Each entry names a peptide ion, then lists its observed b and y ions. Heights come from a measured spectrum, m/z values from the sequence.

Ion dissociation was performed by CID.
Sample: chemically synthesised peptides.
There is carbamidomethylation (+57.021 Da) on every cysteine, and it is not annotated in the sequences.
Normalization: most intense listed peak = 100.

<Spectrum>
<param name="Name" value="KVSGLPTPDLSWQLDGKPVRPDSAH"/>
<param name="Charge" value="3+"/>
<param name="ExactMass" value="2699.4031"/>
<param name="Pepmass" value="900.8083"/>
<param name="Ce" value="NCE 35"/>
<mz>263.616 291.684 314.146 315.203 342.208 372.224 391.201 429.173 439.728 448.248 485.308 503.775 504.790 526.226 532.286 548.306 582.361 641.346 646.341 682.327 683.409 705.375 780.461 781.395 803.410 819.430 846.926 847.941 878.448 960.515 1006.543 1008.572 1009.508 1010.049 1063.564 1088.100 1095.604 1108.558 1136.626 1165.100 1178.591 1194.140 1237.127 1237.656 1273.174 1281.684 1286.661 1291.675 1409.742 1419.734 1522.826 1605.813 1637.853 1692.845 1694.875 1805.929 1822.970</mz>
<intensity>1 1 3 1 1 2 1 2 3 1 11 2 1 4 6 1 1 1 1 5 5 2 1 2 4 2 6 4 42 1 2 3 15 15 12 4 3 100 3 3 4 13 26 26 11 2 11 3 3 1 2 1 6 1 1 1 1</intensity>
<assignment>"y(5)^2" "b(6)^2" "y(3)" "b(3)" "b(7)^2" "b(4)" "y(7)^2" "y(4)" "y(8)^2" "b(9)^2" "b(5)" "y(9)^2" "b(10)^2" "y(5)" "y(10)^2" "b(11)^2" "b(6)" "b(12)^2" "y(12)^2" "y(6)" "b(7)" "b(13)^2" "b(8)" "y(7)" "y(14)^2" "b(15)^2" "y(15)^2" "b(16)^2" "y(8)" "b(18)^2" "y(9)" "b(10)" "y(18)^2" "b(19)^2" "y(10)" "b(20)^2" "b(11)" "y(20)^2" "b(21)^2" "y(21)^2" "y(11)" "b(22)^2" "y(23)^2" "b(23)^2" "b(24)^2" "b(12)" "y(24)^2" "y(12)" "b(13)" "y(13)" "b(14)" "y(14)" "b(15)" "y(15)" "b(16)" "y(16)" "b(17)"</assignment>
</Spectrum>

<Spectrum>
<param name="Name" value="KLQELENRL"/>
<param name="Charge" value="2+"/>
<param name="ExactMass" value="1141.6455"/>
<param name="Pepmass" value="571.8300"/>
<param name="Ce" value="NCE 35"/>
<mz>242.186 250.147 266.148 288.203 306.689 322.690 370.245 371.211 387.211 402.246 428.232 451.241 499.287 506.283 507.783 531.289 612.372 644.373 741.414 773.415 855.457 901.474 1011.558 1014.558</mz>
<intensity>17 1 2 3 1 3 12 9 3 60 3 5 14 62 14 45 8 52 29 70 2 100 1 76</intensity>
<assignment>"b(2)" "b(4)^2" "y(4)^2" "y(2)" "b(5)^2" "y(5)^2" "b(3)" "b(6)^2" "y(6)^2" "y(3)" "b(7)^2" "y(7)^2" "b(4)" "b(8)^2" "y(8)^2" "y(4)" "b(5)" "y(5)" "b(6)" "y(6)" "b(7)" "y(7)" "b(8)" "y(8)"</assignment>
</Spectrum>

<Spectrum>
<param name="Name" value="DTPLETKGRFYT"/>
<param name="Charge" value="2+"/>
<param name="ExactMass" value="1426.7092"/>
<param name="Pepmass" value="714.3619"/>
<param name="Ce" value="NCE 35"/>
<mz>217.082 283.129 314.135 386.211 393.206 427.219 430.197 499.767 501.256 556.261 557.798 573.301 586.298 606.325 643.320 654.833 656.848 657.309 771.415 842.425 872.462 998.527 1001.505 1114.589 1145.595 1211.642 1308.658 1312.690</mz>
<intensity>1 2 1 1 1 2 1 3 2 4 3 4 3 100 21 7 68 68 8 1 22 4 12 3 2 5 1 1</intensity>
<assignment>"b(2)" "y(2)" "b(3)" "y(6)^2" "b(7)^2" "b(4)" "y(3)" "b(9)^2" "y(8)^2" "b(5)" "y(9)^2" "b(10)^2" "y(4)" "y(10)^2" "y(5)" "b(11)^2" "y(11)^2" "b(6)" "y(6)" "b(8)" "y(7)" "b(9)" "y(8)" "y(9)" "b(10)" "y(10)" "b(11)" "y(11)"</assignment>
</Spectrum>

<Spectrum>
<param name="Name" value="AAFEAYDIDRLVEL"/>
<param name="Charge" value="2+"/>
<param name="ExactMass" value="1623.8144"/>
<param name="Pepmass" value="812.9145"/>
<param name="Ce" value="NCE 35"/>
<mz>261.145 290.150 360.213 419.193 429.258 473.297 486.772 490.230 568.303 576.770 603.822 629.398 633.312 653.293 682.846 741.877 744.425 747.367 768.320 777.396 857.509 881.404 972.536 996.431 1135.599 1152.532 1206.636 1265.616 1335.679 1364.684 1482.747 1493.727 1553.785</mz>
<intensity>8 1 3 1 1 2 1 3 1 19 1 4 23 4 34 2 6 100 5 1 3 5 5 4 5 16 2 27 1 85 1 1 1</intensity>
<assignment>"y(2)" "b(3)" "y(3)" "b(4)" "y(7)^2" "y(4)" "y(8)^2" "b(5)" "y(9)^2" "b(10)^2" "y(10)^2" "y(5)" "b(11)^2" "b(6)" "b(12)^2" "y(12)^2" "y(6)" "b(13)^2" "b(7)" "y(13)^2" "y(7)" "b(8)" "y(8)" "b(9)" "y(9)" "b(10)" "y(10)" "b(11)" "y(11)" "b(12)" "y(12)" "b(13)" "y(13)"</assignment>
</Spectrum>

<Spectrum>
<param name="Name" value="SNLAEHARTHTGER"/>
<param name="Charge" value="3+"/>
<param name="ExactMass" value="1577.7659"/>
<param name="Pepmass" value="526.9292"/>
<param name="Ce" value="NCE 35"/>
<mz>175.119 181.095 202.082 300.148 304.162 315.166 361.183 362.175 386.203 428.723 440.225 462.231 464.241 515.246 532.771 559.279 597.292 599.290 609.802 632.811 652.305 689.353 700.337 702.834 723.342 746.374 856.438 879.443</mz>
<intensity>6 2 36 3 1 15 5 3 5 10 12 19 31 86 11 6 58 4 2 100 5 95 3 37 3 4 1 2</intensity>
<assignment>"y(1)" "y(3)^2" "b(2)" "y(5)^2" "y(2)" "b(3)" "y(3)" "b(7)^2" "b(4)" "y(7)^2" "b(8)^2" "y(4)" "y(8)^2" "b(5)" "y(9)^2" "b(10)^2" "y(10)^2" "y(5)" "b(11)^2" "y(11)^2" "b(6)" "y(12)^2" "y(6)" "b(13)^2" "b(7)" "y(13)^2" "y(7)" "b(8)"</assignment>
</Spectrum>

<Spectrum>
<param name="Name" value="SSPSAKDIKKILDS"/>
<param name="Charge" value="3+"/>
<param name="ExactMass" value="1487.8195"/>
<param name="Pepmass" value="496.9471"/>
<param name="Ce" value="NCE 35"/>
<mz>175.071 221.077 272.124 288.174 334.161 337.161 352.221 359.156 408.763 430.193 447.245 457.751 466.277 521.798 530.324 558.288 565.843 575.340 609.359 634.882 657.885 673.315 692.396 701.401 703.435 786.399 816.519 931.546</mz>
<intensity>6 1 1 1 1 1 2 1 100 2 2 1 2 1 1 1 3 4 6 8 85 37 9 2 2 1 1 1</intensity>
<assignment>"b(2)" "y(2)" "b(3)" "y(5)^2" "y(3)" "b(7)^2" "y(6)^2" "b(4)" "y(7)^2" "b(5)" "y(4)" "b(9)^2" "y(8)^2" "b(10)^2" "y(9)^2" "b(6)" "y(10)^2" "y(5)" "y(11)^2" "b(12)^2" "y(12)^2" "b(7)" "b(13)^2" "y(13)^2" "y(6)" "b(8)" "y(7)" "y(8)"</assignment>
</Spectrum>

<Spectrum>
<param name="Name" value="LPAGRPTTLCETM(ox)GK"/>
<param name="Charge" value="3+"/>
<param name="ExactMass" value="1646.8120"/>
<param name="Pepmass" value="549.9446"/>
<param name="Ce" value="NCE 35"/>
<mz>176.088 204.134 211.144 248.156 282.181 291.134 296.682 339.203 347.206 351.170 371.149 397.730 427.691 452.217 454.272 478.215 495.304 528.739 534.287 577.265 581.260 592.357 598.808 649.332 655.316 683.826 693.404 719.345 722.850 741.291 751.361 767.871 794.452 854.375 907.536 955.422 1056.470 1067.567 1153.523</mz>
<intensity>1 1 5 1 2 1 1 1 1 1 3 6 2 4 5 1 4 35 4 2 5 1 3 2 1 9 1 100 1 8 2 52 2 1 1 1 1 1 1</intensity>
<assignment>"y(3)^2" "y(2)" "b(2)" "b(5)^2" "b(3)" "y(5)^2" "b(6)^2" "b(4)" "b(7)^2" "y(3)" "y(6)^2" "b(8)^2" "y(7)^2" "y(4)" "b(9)^2" "y(8)^2" "b(5)" "y(9)^2" "b(10)^2" "y(10)^2" "y(5)" "b(6)" "b(11)^2" "b(12)^2" "y(11)^2" "y(12)^2" "b(7)" "y(13)^2" "b(13)^2" "y(6)" "b(14)^2" "y(14)^2" "b(8)" "y(7)" "b(9)" "y(8)" "y(9)" "b(10)" "y(10)"</assignment>
</Spectrum>

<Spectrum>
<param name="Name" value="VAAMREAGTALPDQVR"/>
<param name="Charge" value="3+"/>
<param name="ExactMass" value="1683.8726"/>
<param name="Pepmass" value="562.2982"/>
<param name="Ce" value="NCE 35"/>
<mz>171.113 175.119 201.627 242.150 259.140 265.149 274.187 307.666 364.208 365.189 373.190 393.700 399.727 402.246 444.224 450.251 478.762 479.742 514.280 517.273 529.292 536.284 584.811 614.326 642.324 656.852 658.334 706.354 722.372 727.410 729.371 755.888 757.891 786.393 793.409 798.447 887.440 899.495 956.516 958.477 1027.553 1071.562 1168.614</mz>
<intensity>1 1 1 1 1 1 1 31 6 1 1 1 1 2 2 1 1 28 2 4 1 53 1 100 1 1 1 1 2 9 2 1 10 1 2 3 2 1 1 10 1 6 1</intensity>
<assignment>"b(2)" "y(1)" "y(3)^2" "b(3)" "y(4)^2" "b(5)^2" "y(2)" "y(5)^2" "y(6)^2" "b(7)^2" "b(4)" "b(8)^2" "y(7)^2" "y(3)" "b(9)^2" "y(8)^2" "y(9)^2" "b(10)^2" "y(10)^2" "y(4)" "b(5)" "b(11)^2" "b(12)^2" "y(5)" "b(13)^2" "y(12)^2" "b(6)" "b(14)^2" "y(13)^2" "y(6)" "b(7)" "b(15)^2" "y(14)^2" "b(8)" "y(15)^2" "y(7)" "b(9)" "y(8)" "y(9)" "b(10)" "y(10)" "b(11)" "b(12)"</assignment>
</Spectrum>